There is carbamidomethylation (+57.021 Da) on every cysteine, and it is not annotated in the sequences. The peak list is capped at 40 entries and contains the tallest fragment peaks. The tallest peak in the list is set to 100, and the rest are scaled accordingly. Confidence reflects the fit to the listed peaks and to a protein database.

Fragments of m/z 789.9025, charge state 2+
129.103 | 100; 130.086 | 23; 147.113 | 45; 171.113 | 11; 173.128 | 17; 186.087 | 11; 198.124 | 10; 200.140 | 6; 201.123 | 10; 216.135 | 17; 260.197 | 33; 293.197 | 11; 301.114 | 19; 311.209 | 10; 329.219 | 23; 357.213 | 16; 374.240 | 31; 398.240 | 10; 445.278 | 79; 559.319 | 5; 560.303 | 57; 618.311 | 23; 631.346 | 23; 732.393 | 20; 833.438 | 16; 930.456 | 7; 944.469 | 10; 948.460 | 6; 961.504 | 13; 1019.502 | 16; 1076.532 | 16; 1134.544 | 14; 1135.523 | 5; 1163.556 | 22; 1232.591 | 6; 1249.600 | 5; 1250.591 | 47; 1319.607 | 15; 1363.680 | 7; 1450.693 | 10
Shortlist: {"KSISSDQTTAN(+0.98)ANIK": "firm, 99%"}
Mods: deamidation on N11 | Chemical formula: C64H111N19O27 | Calculated mass: 1577.7897 Da | Precursor mass error: +0.5 ppm | Observed mass: 1577.790 Da | Stretches of unproven order: none
Annotated peaks: 129.103 -> y1-18, 130.086 -> y1-17, 147.113 -> y1, 173.128 -> int SI-28, 186.087 -> int AN, 198.124 -> b2-18, 201.123 -> int SI, 216.135 -> b2, 260.197 -> y2, 301.114 -> int N(+0.98)AN, 311.209 -> b3-18, 329.219 -> b3, 357.213 -> y3-17, 374.240 -> y3, 398.240 -> b4-18, 445.278 -> y4, 560.303 -> y5, 618.311 -> b6, 631.346 -> y6, 732.393 -> y7, 833.438 -> y8, 930.456 -> b9-18, 944.469 -> y9-17, 948.460 -> b9, 961.504 -> y9, 1019.502 -> b10, 1076.532 -> y10, 1134.544 -> b11, 1163.556 -> y11, 1232.591 -> y12-18, 1250.591 -> y12, 1319.607 -> b13, 1363.680 -> y13, 1450.693 -> y14

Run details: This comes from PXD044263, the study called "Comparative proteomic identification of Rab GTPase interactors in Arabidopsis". Sample organism: Arabidopsis thaliana. Conditions of this sample: strain: Col-0; material: roots; treatment: naphthyl acetic acid; dose: 5 µM; time: 3 days after treatment (17 days growth); medium: 0.3x Murashige and Skoog, 1% sucrose, liquid; extract: anti-GFP co-immunoprecipitation of crosslinked microsomes. For digestion, trypsin was used. For these measurements the instrument was Q Exactive.